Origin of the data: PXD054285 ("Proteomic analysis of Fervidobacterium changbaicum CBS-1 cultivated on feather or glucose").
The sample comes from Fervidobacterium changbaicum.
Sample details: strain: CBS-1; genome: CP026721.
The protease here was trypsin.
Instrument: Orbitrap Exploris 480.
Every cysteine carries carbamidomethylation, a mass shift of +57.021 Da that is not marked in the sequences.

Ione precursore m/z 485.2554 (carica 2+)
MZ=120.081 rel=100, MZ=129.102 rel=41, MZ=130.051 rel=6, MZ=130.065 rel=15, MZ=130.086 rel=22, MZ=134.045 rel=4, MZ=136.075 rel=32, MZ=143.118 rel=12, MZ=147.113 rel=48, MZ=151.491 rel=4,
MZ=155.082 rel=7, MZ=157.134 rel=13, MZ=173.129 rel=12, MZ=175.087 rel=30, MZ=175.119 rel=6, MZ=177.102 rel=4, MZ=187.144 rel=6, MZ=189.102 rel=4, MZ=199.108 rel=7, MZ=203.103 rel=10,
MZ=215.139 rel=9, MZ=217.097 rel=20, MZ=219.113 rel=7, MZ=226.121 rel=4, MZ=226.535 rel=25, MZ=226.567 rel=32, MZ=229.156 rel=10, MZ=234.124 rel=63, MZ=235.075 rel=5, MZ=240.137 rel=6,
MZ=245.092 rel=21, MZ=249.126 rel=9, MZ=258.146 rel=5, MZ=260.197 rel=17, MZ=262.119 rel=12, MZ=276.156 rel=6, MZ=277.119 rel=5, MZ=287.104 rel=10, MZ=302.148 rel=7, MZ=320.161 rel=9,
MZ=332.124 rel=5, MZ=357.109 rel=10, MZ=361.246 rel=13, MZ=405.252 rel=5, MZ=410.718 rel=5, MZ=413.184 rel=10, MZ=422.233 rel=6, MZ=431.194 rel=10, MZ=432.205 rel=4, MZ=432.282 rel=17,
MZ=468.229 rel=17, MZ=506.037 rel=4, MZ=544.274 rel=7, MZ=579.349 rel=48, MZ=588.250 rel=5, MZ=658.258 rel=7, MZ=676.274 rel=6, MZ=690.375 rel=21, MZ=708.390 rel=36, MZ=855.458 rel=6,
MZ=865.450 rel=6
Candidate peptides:
#1 NFEFATIK [99%]
Mods: none
Theoretical neutral mass: 968.4967 Da
Mass error: -0.5 ppm
Matched intensity: 55%
Taxon: Fervidobacterium changbaicum
Specificity: one end was not made by the enzyme
Residues whose order the peaks leave open: none
Interpreted peaks: {"120.081": "F immonium", "234.124": "a2", "147.113": "y1", "579.349": "y5", "129.102": "y1-H2O", "708.390": "y6", "130.086": "y1-NH3", "690.375": "y6-H2O", "245.092": "b2-NH3", "260.197": "y2", "432.282": "y4", "361.246": "y3", "262.119": "b2", "320.161": "int. FAT", "215.139": "int. TI", "302.148": "int. FAT-H2O", "219.113": "int. FA", "187.144": "int. TI-CO", "855.458": "y7", "277.119": "int. FE"}